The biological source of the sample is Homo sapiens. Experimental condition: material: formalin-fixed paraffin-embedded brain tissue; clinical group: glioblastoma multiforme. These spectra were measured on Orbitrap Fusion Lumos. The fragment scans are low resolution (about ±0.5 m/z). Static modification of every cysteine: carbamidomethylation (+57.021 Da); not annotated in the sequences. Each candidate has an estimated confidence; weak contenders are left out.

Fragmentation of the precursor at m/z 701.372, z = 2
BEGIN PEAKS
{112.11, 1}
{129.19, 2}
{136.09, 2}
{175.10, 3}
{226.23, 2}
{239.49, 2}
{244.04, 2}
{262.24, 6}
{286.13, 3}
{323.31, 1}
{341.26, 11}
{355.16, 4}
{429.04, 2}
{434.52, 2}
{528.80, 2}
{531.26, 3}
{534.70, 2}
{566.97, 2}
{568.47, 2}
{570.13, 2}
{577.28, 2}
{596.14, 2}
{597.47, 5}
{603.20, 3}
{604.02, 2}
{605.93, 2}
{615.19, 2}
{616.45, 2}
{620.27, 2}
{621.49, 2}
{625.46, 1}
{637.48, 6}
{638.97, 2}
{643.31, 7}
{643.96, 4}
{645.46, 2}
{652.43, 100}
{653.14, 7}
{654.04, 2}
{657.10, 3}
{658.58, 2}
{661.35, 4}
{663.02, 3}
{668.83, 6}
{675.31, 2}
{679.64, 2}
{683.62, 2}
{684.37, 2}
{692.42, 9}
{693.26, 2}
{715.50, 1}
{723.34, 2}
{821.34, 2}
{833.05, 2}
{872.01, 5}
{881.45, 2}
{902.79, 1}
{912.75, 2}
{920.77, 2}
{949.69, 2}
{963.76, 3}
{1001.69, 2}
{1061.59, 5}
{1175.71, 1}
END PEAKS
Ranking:
1) RES[+79.9663]GGRPIKPPK (0.99)
Intensity explained: 52% | Backbone bonds with an ion: 4 of 11 | Protein match: Bromodomain-containing protein 3 (BRD3, Q15059) | Taxon: Homo sapiens | Neutral mass: 1400.729 Da
Fragment assignments:
m/z 244.04: y2
m/z 286.13: b2
m/z 341.26: y3
m/z 355.16: b3-H3PO4
m/z 652.43: precursor-H3PO4++
m/z 661.35: y6-H2O
m/z 692.42: precursor-H2O++
m/z 949.69: y9
m/z 963.76: b9-H3PO4
m/z 1061.59: b9